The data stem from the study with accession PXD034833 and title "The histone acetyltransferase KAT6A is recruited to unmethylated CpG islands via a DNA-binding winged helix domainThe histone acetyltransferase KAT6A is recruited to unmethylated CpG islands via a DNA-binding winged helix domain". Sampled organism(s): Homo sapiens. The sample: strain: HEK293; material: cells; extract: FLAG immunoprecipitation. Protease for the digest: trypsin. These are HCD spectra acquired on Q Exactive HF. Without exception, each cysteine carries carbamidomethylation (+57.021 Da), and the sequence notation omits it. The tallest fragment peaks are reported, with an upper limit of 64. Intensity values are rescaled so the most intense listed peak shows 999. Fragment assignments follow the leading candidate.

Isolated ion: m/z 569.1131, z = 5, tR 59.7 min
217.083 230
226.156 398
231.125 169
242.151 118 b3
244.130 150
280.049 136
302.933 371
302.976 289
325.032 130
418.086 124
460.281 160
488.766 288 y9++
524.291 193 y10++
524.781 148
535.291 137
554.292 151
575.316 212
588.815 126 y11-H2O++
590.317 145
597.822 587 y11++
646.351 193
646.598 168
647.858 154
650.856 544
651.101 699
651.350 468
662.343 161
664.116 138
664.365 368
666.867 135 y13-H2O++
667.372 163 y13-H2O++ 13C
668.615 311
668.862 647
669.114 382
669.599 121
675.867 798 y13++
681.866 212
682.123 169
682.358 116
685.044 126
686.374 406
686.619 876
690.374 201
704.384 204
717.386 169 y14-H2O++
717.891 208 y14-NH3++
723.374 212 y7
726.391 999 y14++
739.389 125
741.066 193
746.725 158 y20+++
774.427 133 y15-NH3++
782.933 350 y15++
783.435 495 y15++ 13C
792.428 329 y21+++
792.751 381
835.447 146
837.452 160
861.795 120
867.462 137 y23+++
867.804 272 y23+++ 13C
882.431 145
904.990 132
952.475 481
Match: VAAPKHWMLDKLTGVFAPRPSTGPHK
Posterior probability: 90%
Mods: none | Calculated monoisotopic mass: 2840.5272 Da | Share of listed intensity explained: 34% | Order not shown by the fragments: V1-A3, P4-K5, W7-K11, G14-V15, P18-R19, P20-K26